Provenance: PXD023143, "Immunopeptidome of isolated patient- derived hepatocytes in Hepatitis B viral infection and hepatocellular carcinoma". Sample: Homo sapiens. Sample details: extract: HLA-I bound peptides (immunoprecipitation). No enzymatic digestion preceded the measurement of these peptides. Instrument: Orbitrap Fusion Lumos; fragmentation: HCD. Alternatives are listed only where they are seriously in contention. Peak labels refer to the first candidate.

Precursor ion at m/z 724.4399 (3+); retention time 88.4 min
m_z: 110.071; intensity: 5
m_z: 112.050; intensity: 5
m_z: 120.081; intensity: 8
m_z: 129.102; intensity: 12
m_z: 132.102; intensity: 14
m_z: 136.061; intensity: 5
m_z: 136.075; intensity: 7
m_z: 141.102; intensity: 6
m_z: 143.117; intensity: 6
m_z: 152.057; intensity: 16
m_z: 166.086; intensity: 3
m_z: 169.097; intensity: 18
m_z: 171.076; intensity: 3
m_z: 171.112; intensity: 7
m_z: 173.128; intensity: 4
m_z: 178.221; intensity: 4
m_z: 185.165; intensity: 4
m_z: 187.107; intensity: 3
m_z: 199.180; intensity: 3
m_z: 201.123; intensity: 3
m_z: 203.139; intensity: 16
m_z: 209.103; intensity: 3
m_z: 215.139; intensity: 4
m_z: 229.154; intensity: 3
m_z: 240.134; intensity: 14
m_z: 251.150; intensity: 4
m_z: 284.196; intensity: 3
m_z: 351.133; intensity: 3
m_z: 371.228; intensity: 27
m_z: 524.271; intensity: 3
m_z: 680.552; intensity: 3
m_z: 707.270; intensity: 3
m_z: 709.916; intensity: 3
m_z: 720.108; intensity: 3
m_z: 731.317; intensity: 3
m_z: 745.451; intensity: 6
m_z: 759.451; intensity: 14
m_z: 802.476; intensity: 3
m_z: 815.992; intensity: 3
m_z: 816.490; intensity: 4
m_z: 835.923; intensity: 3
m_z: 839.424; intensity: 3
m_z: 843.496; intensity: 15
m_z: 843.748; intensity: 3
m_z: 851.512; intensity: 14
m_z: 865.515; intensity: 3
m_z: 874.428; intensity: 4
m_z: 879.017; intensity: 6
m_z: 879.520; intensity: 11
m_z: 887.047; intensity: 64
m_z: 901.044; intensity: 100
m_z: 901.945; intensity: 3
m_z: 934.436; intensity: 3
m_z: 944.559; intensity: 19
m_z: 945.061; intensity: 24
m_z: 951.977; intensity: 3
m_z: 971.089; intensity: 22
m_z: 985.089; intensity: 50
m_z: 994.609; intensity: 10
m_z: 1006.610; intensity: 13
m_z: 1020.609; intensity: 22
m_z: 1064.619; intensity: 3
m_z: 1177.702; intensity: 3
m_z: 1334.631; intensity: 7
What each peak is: y1 +L (132.10), y2 +A (203.14), y4 +PA (371.23), y10 (994.61), y19 2+ (944.56), b2 +GL (171.11), b3 +L (284.20), b11 (1064.62), b12 +L (1177.70), b17 2+ (851.51), b18 2+ +V (901.04), b20 2+ +PA (985.09), b21 2+ +A (1020.61), a2 (143.12), PA-CO internal (141.10), PA internal (169.10), LT internal (215.14), PAA internal (240.13), y19 2+ 13C (945.06)
Likeliest peptide: GLLPGARGTQLLPRLTGVPAAL, 90%
Modifications: none
Molecular formula: C98H171N29O26
Monoisotopic mass: 2170.2950 Da
Error: +1.3 ppm
Backbone bonds with an ion: 8 of 21
Source protein: Peroxisomal bifunctional enzyme (EHHADH, Q08426)
Order not shown by the fragments: G1-L2, P4-L11, P13-G17, P19-A20